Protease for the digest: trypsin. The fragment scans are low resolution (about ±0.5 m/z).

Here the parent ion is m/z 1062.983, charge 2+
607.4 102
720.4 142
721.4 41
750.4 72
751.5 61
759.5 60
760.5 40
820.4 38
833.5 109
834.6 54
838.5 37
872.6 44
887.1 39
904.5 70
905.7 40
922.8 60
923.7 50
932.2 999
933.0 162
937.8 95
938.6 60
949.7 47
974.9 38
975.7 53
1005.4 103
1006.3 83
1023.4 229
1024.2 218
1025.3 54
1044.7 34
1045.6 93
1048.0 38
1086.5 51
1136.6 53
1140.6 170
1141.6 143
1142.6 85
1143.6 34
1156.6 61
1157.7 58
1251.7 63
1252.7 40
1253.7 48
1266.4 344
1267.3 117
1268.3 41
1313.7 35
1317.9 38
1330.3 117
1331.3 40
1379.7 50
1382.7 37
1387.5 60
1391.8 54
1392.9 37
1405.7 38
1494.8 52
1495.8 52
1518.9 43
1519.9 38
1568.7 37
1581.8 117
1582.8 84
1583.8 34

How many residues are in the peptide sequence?
It contains 19 residues.

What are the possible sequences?
- MMPAISDQDMTALLTDESR | firm, 99%

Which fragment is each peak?
607.4: y5, 720.4: y6, 721.4: y6 M+1, 833.5: y7, 834.6: y7 M+1, 904.5: y8, 905.7: y8 M+1, 932.2: y17 2+, 1005.4: y9, 1006.3: y9 M+1, 1136.6: y10, 1251.7: y11, 1252.7: y11 M+1, 1379.7: y12, 1405.7: b13, 1494.8: y13, 1495.8: y13 M+1, 1518.9: b14, 1519.9: b14 M+1, 1581.8: y14, 1582.8: y14 M+1